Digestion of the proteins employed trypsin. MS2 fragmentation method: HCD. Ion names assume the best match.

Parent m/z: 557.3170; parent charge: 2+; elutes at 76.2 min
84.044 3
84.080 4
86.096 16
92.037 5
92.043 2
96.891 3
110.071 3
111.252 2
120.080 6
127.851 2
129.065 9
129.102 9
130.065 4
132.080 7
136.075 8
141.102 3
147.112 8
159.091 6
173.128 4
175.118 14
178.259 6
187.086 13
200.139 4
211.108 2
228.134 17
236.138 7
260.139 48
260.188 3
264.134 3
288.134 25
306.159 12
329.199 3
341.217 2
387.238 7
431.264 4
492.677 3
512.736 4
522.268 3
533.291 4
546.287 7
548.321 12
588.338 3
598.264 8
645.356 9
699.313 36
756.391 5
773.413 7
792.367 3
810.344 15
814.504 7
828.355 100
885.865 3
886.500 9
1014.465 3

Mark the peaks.
147.112 [y1 +K]; 431.264 [y5]; 546.287 [y6 +D]; 645.356 [y7 +V]; 773.413 [y8 +Q]; 886.500 [y9 +I]; 228.134 [b2 +LN]; 341.217 [b3 +I]; 129.102 [y1-H2O]; 756.391 [y8-NH3]; 211.108 [b2-NH3]; 200.139 [a2]; 84.044 [immonium Q-NH3]; 84.080 [immonium K-NH3]; 86.096 [immonium L/I]

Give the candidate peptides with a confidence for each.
{"LNIQVDGGLGK": "99%"}

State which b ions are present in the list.
b2 and b3.

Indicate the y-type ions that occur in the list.
y1, y5, y6, y7, y8 and y9.

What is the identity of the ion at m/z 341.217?
It is b3 at m/z 341.217: the first 3 residues (LNI), charge 1+.